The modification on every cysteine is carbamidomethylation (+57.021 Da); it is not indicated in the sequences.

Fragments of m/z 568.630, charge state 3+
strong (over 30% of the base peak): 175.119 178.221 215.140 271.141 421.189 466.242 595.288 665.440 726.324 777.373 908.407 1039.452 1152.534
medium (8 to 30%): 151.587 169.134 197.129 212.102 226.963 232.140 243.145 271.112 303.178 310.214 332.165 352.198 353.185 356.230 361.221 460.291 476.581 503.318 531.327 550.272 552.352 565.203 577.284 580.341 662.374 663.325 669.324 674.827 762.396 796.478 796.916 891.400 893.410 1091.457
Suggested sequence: IK[+114.0429]PVLMMNK[+114.0429]MDR
Probability: 0.85
Other possibilities: something else (confidence 0.15)
Modified residues: a diglycine remnant of ubiquitin on K2 and a diglycine remnant of ubiquitin on K9
Elemental formula: C71H126N22O20S3
Calculated monoisotopic mass: 1702.8681 Da
Share of listed intensity explained: 33%
Cleavages seen: 8 of 11
Protein: Elongation factor 2 (EEF2, P13639)
Position in protein: 151-162
Species: Homo sapiens
Residues the ladder does not order: I1-K2, P3-V4, M10-D11
Peak labels: y1 (175.119) | int(PVL) (310.214) | y4(2+) (332.165) | b2 (356.230) | y3 (421.189) | b4 (552.352) | y4 (663.325) | b5 (665.440) | y10(2+) (674.827) | y5 (777.373) | b6 (796.478) | y6 (908.407) | y7 (1039.452) | y8 (1152.534)

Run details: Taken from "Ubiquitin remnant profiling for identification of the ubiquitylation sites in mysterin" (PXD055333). organism=Homo sapiens. Experimental condition: strain: HEK293T; material: cells; genotype: mysterin RING finger mutant (H4014N) overexpression; extract: K-ε-GG ubiquitin remnant peptide enrichment. Digest: trypsin. Instrument: Orbitrap Fusion Lumos (fragmentation by HCD).